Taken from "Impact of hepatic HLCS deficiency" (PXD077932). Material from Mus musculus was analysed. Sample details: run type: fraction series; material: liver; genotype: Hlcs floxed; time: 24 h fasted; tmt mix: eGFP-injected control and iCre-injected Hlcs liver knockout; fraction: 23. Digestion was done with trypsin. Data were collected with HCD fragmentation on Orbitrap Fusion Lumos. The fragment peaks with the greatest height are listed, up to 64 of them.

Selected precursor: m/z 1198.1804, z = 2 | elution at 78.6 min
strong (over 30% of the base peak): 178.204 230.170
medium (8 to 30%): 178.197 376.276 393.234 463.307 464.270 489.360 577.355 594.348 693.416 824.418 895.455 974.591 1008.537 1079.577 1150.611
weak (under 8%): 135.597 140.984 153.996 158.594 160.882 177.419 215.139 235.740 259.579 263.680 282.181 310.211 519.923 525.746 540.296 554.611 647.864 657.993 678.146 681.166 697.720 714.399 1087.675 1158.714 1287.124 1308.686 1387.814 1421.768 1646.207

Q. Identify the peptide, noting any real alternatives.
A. (+229.16)-YAIC(+57.02)SALAASALPALVMSK(+229.16)
Chance of being right: 99%
Other contenders: none in contention

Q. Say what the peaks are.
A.
mz,ion
230.170,tag ion
974.591,y7
1079.577,b8
464.270,b2
376.276,y1
1008.537,b7
895.455,b6
824.418,b5
463.307,y2
577.355,b3
594.348,y3
1150.611,b9
693.416,y4
393.234,b1
1087.675,y8
282.181,internal ALP
1421.768,b12
1158.714,y9
1308.686,b11
1387.814,y12

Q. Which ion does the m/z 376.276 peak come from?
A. The annotation at m/z 376.276 is y1, which stands for the last residue (K), charge 1+.

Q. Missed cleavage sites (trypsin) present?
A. Missed sites: 0.

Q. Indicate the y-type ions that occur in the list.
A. y1, y2, y3, y4, y7, y8, y9 and y12.

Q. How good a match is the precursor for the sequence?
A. Referenced to the computed m/z of 1198.1783, the error is +1.7 ppm.